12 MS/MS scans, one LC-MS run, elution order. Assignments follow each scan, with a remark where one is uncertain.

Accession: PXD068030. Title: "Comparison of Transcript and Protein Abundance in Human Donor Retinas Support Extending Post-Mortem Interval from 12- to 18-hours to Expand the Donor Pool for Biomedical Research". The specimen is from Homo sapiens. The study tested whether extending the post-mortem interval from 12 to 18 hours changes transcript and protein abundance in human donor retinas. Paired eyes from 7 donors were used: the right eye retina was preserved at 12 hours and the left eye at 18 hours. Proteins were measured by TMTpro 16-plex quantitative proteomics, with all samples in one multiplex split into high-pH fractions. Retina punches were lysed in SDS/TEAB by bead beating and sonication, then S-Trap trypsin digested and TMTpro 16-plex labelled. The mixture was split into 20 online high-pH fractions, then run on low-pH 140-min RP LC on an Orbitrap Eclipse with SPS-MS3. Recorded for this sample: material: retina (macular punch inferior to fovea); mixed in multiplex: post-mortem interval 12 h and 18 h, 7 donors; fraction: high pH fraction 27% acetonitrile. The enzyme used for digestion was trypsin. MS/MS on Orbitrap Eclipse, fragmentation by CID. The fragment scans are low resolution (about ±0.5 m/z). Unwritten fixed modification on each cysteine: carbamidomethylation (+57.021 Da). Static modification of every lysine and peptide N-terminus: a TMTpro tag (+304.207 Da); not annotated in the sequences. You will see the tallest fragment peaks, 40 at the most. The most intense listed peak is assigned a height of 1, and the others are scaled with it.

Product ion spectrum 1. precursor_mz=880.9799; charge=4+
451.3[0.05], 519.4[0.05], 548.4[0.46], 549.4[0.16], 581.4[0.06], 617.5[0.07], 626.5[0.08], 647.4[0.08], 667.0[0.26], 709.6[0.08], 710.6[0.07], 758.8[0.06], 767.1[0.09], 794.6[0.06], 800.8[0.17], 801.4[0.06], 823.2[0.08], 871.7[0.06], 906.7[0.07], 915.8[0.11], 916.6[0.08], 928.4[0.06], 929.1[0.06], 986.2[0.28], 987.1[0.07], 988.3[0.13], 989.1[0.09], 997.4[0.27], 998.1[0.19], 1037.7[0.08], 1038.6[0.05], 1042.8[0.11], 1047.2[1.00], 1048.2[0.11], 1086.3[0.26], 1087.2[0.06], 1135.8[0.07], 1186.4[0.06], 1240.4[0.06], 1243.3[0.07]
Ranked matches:
* TSTTN(+0.98)GGILTVSIDNPGAVQCPVTQKPR [0.75]
Peak labels: 709.6 is y9(2+), 794.6 is y11(2+), 871.7 is y13(2+), 928.4 is y14(2+), 986.2 is y15(2+), 1042.8 is y16(2+), 1086.3 is y17(2+), 1135.8 is y18(2+), 1186.4 is y19(2+), 1037.7 is b8, 626.5 is b10(2+), 916.6 is y5-NH3, 1038.6 is b8 M+1

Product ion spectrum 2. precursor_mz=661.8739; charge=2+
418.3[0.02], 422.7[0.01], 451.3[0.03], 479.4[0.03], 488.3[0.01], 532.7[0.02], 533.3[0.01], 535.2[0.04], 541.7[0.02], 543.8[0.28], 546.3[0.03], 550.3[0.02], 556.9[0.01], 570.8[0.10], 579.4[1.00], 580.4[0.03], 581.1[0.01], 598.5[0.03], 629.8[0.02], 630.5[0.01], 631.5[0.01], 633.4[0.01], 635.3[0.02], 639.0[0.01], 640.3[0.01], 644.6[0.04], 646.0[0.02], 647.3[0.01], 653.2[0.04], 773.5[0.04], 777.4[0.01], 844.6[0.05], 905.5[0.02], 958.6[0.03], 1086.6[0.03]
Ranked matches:
* LQLNANQAF [0.90]
Share of listed intensity explained: 12%
Peak labels: 479.4 is y4, 905.5 is y8, 418.3 is b1, 546.3 is b2, 773.5 is b4, 844.6 is b5, 958.6 is b6, 1086.6 is b7

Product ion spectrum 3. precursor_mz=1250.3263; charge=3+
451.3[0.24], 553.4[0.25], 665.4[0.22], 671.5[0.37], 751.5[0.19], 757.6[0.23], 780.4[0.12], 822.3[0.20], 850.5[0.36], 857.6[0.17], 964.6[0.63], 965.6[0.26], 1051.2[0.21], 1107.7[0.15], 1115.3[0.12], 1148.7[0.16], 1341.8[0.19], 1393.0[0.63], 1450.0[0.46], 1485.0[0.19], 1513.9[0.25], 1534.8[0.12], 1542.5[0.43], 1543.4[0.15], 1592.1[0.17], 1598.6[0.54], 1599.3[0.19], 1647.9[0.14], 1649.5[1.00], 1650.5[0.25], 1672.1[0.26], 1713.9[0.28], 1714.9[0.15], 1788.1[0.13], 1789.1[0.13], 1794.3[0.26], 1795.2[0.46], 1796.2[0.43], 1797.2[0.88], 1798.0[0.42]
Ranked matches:
* TFPTVNPSTGEVICQVAEGDKEDVDK via the M+1 peak [0.99]
Share of listed intensity explained: 72%
Peak labels: 451.3 is y1, 665.4 is y3, 780.4 is y4, 1341.8 is y6, 671.5 is y6(2+), 1513.9 is y8, 757.6 is y8(2+), 822.3 is y9(2+), 1713.9 is y10, 857.6 is y10(2+), 1051.2 is y13(2+), 1107.7 is y14(2+), 1393.0 is y20(2+), 1450.0 is y21(2+), 1598.6 is y24(2+), 1672.1 is y25(2+), 1115.3 is y25(3+), 553.4 is b2, 751.5 is b4, 850.5 is b5, 964.6 is b6, 1148.7 is b8, 1534.8 is b12, 1647.9 is b13, 1485.0 is b22(2+), 1542.5 is b23(2+), 1592.1 is b24(2+), 1649.5 is b25(2+), 965.6 is b6 M+1, 1714.9 is y10 M+1

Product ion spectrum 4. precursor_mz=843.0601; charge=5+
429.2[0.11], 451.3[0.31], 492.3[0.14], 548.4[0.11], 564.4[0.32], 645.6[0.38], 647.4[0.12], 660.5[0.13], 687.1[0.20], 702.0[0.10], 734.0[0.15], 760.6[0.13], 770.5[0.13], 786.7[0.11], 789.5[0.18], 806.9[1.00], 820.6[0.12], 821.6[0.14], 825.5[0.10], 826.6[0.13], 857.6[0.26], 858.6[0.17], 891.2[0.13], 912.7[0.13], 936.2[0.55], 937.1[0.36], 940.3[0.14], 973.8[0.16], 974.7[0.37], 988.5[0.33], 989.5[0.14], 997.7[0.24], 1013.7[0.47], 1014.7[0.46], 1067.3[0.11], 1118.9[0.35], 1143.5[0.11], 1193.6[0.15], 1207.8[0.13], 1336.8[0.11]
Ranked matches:
* DNIPEDLRDPFYVDQYEQEHIKPPVIK via the M+1 peak [0.95]
Share of listed intensity explained: 45%
Peak labels: 451.3 is y1, 564.4 is y2, 760.6 is y4, 857.6 is y5, 429.2 is y5(2+), 702.0 is y7(2+), 770.5 is y8(2+), 647.4 is b3, 988.5 is b6, 687.1 is b9(2+), 940.3 is b13(2+), 997.7 is b14(2+), 1143.5 is b16(2+), 974.7 is b21(3+), 1118.9 is b22(3+), 645.6 is y6(2+) or y3-H2O, 1207.8 is b17(2+) or y15-NH3(2+), 858.6 is y5 M+1, 989.5 is b6 M+1

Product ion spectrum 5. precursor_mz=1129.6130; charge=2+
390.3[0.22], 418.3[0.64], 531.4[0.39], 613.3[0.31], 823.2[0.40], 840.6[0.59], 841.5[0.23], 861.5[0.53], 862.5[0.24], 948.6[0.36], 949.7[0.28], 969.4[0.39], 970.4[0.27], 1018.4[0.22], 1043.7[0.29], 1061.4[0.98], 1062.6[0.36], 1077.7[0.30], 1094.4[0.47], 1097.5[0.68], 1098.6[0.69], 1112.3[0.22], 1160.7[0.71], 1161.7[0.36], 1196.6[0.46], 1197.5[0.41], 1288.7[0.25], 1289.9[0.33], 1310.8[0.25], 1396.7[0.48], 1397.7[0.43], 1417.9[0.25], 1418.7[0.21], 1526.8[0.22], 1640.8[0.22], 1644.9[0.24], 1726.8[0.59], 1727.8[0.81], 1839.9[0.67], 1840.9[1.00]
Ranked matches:
* ILSNESLVQENLYFQR via the M+1 peak [0.98]
Share of listed intensity explained: 62%
Peak labels: 613.3 is y4, 840.6 is y6, 969.4 is y7, 1097.5 is y8, 1196.6 is y9, 1396.7 is y11, 1726.8 is y14, 1839.9 is y15, 418.3 is b1, 531.4 is b2, 861.5 is b5, 948.6 is b6, 1160.7 is b8, 1288.7 is b9, 1417.9 is b10, 1644.9 is b12, 1043.7 is b7-H2O, 390.3 is a1, 841.5 is y6 M+1, 862.5 is b5 M+1, 949.7 is b6 M+1, 970.4 is y7 M+1, 1161.7 is b8 M+1, 1197.5 is y9 M+1, 1397.7 is y11 M+1, 1418.7 is b10 M+1

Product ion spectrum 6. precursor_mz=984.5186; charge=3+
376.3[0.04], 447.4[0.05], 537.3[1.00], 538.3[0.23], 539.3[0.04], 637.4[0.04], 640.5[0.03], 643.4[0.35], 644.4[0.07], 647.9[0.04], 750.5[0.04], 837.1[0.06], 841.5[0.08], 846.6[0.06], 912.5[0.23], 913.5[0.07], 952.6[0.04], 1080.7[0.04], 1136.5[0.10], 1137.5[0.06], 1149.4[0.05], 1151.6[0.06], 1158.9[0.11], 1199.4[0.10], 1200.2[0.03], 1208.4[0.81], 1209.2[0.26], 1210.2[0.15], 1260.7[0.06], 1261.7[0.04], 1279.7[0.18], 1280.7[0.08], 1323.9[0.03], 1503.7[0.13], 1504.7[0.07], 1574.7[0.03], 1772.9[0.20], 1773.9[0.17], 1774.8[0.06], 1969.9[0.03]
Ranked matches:
* AAPVPTAPAAGAPLMDFGNDFVPPAPR [0.90]
Share of listed intensity explained: 68%
Peak labels: 537.3 is y5, 837.1 is y15(2+), 376.3 is b1, 447.4 is b2, 643.4 is b4, 841.5 is b6, 912.5 is b7, 1080.7 is b9, 1151.6 is b10, 1279.7 is b12, 640.5 is b12(2+), 1158.9 is b21(2+), 1208.4 is b22(2+), 1199.4 is b22-H2O(2+) or y11-NH3, 538.3 is y5 M+1, 644.4 is b4 M+1, 913.5 is b7 M+1, 1280.7 is b12 M+1

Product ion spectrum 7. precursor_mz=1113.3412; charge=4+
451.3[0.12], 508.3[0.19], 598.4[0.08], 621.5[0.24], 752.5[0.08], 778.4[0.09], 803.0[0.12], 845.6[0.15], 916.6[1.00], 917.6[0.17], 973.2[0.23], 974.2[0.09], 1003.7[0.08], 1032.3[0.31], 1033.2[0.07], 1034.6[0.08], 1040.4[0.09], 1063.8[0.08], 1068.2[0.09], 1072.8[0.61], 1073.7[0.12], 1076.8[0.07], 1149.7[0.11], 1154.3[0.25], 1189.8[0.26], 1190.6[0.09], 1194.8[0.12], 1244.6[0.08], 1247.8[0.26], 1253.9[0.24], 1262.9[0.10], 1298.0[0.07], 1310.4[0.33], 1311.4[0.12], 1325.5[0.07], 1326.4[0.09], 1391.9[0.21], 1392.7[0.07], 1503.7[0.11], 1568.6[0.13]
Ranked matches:
* MIQTPDADLDVTNIIQADEPTTLTTN(+0.98)ALDLNSVLGK [0.70]
Peak labels: 451.3 is y1, 508.3 is y2, 621.5 is y3, 1034.6 is y7, 1149.7 is y8, 1262.9 is y9, 1032.3 is y17(2+), 1154.3 is y19(2+), 1189.8 is y20(2+), 1253.9 is y21(2+), 1310.4 is y22(2+), 778.4 is b4, 1503.7 is b11, 752.5 is b11(2+), 803.0 is b12(2+), 916.6 is b14(2+), 973.2 is b15(2+), 1072.8 is b17(2+), 1194.8 is b19(2+), 1391.9 is b23-H2O(2+)

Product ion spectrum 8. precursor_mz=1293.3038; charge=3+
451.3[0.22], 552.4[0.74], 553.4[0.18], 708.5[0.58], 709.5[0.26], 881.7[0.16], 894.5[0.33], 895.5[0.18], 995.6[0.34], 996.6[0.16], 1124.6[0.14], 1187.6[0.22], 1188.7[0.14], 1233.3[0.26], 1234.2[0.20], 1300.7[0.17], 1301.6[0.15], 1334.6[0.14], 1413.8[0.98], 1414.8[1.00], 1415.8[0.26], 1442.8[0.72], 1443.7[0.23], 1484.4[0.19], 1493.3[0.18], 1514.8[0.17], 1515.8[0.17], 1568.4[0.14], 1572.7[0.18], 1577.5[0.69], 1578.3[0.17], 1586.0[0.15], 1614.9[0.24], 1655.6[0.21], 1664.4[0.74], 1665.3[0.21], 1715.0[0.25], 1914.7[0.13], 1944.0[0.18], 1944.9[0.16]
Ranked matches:
* SGTIFDN(+0.98)FLITNDEAYAEEFGNETWGVTK [0.85]
Share of listed intensity explained: 66%
Peak labels: 451.3 is y1, 552.4 is y2, 708.5 is y4, 894.5 is y5, 995.6 is y6, 1124.6 is y7, 1442.8 is y10, 1233.3 is y19(2+), 1187.6 is b8, 1300.7 is b9, 1413.8 is b10, 1514.8 is b11, 1944.0 is b15, 1586.0 is b25(2+), 553.4 is y2 M+1, 709.5 is y4 M+1, 895.5 is y5 M+1, 996.6 is y6 M+1, 1188.7 is b8 M+1, 1301.6 is b9 M+1, 1414.8 is b10 M+1, 1443.7 is y10 M+1, 1515.8 is b11 M+1, 1944.9 is b15 M+1

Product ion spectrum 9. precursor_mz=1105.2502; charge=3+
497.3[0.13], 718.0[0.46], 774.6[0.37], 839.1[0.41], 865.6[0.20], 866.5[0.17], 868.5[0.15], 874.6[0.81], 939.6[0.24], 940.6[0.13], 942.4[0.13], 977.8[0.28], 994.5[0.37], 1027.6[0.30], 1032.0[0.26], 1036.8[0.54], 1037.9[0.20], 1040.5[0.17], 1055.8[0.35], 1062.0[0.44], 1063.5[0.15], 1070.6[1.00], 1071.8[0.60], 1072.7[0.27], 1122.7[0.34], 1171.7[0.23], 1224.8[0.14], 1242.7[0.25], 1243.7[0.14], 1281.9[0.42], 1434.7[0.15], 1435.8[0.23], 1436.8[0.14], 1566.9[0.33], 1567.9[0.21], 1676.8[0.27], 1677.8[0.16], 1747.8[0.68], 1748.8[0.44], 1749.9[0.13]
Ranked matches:
* LLDQCENQELEAPGGIATPPVYGQLLAL [0.90]
Share of listed intensity explained: 65%
Peak labels: 1070.6 is y10, 1171.7 is y11, 1242.7 is y12, 1566.9 is y16, 774.6 is b4, 1063.5 is b6, 1434.7 is b9, 718.0 is b9(2+), 1676.8 is b11, 839.1 is b11(2+), 1747.8 is b12, 874.6 is b12(2+), 1036.8 is b16(2+), 1122.7 is b18(2+), 1224.8 is y12-H2O, 942.4 is b14-H2O(2+), 1027.6 is b16-H2O(2+), 1071.8 is y10 M+1, 1243.7 is y12 M+1, 1567.9 is y16 M+1, 1677.8 is b11 M+1, 1748.8 is b12 M+1

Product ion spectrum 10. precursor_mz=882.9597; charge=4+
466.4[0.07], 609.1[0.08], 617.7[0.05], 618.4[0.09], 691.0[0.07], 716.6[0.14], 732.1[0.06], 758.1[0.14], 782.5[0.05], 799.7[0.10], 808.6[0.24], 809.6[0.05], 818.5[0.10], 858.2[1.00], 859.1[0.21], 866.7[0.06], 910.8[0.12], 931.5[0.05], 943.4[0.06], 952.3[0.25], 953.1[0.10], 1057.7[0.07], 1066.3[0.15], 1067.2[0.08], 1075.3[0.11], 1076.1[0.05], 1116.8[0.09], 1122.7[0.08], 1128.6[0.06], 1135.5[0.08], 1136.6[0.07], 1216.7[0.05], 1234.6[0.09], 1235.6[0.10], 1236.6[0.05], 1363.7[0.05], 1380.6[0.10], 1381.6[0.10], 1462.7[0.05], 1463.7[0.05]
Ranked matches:
* EALSIIGDINTTTVSTPMPPPVDDSWLQVQ [0.60]
Peak labels: 1380.6 is y12, 618.4 is b3, 818.5 is b5, 931.5 is b6, 466.4 is b6(2+), 1216.7 is b9, 609.1 is b9(2+), 716.6 is b11(2+), 910.8 is b15(2+), 1075.3 is b18(2+), 1363.7 is y12-NH3, 952.3 is b16-H2O(2+), 1066.3 is b18-H2O(2+), 858.2 is b14-H2O(2+) or y7-NH3, 1381.6 is y12 M+1

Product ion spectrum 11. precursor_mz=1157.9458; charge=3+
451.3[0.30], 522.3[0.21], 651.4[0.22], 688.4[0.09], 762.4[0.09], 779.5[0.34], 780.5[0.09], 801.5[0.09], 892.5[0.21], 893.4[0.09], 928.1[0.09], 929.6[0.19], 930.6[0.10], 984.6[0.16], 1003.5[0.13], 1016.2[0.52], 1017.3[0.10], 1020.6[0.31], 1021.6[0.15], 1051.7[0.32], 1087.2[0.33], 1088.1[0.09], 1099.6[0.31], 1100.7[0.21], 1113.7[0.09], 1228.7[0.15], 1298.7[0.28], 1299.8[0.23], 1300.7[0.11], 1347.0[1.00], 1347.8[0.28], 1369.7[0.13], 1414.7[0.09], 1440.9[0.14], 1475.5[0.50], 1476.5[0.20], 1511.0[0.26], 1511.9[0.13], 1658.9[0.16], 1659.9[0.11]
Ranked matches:
* IAAQLQGIEADMLDQEAAFMQIQEAK via the M+1 peak [0.99]
Share of listed intensity explained: 81%
Peak labels: 451.3 is y1, 522.3 is y2, 651.4 is y3, 779.5 is y4, 892.5 is y5, 1020.6 is y6, 1298.7 is y8, 1369.7 is y9, 1440.9 is y10, 688.4 is b4, 801.5 is b5, 929.6 is b6, 1099.6 is b8, 1228.7 is b9, 1414.7 is b11, 1658.9 is b13, 1016.2 is b16(2+), 1051.7 is b17(2+), 1087.2 is b18(2+), 1347.0 is b22(2+), 1475.5 is b24(2+), 1511.0 is b25(2+), 762.4 is y4-NH3, 780.5 is y4 M+1, 893.4 is y5 M+1, 930.6 is b6 M+1, 1021.6 is y6 M+1, 1100.7 is b8 M+1, 1659.9 is b13 M+1

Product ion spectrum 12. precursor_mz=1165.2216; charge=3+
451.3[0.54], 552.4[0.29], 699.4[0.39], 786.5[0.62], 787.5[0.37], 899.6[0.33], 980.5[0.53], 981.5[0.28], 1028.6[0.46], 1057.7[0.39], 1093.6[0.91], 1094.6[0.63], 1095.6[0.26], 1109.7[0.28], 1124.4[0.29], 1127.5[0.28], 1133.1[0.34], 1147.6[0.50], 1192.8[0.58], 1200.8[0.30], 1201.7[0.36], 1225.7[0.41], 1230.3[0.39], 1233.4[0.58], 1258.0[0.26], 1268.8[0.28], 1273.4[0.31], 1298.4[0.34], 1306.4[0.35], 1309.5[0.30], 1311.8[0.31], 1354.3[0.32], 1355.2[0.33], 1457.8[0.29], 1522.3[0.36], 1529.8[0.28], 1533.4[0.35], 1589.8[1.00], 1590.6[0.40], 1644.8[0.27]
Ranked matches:
* FAEN(+0.98)DVIGCFADFECGNDVELSFTK [0.70]
* FAENDVIGCFADFECGN(+0.98)DVELSFTK [0.10]
Same sequence; the site is what is uncertain.
Peak labels (best match): 451.3 is y1, 552.4 is y2, 699.4 is y3, 786.5 is y4, 899.6 is y5, 1028.6 is y6, 1200.8 is y18(2+), 1306.4 is y20(2+), 1529.8 is b11, 1644.8 is b12, 1233.4 is b19(2+), 1298.4 is b20(2+), 1109.7 is y7-H2O, 1225.7 is y8-NH3, 787.5 is y4 M+1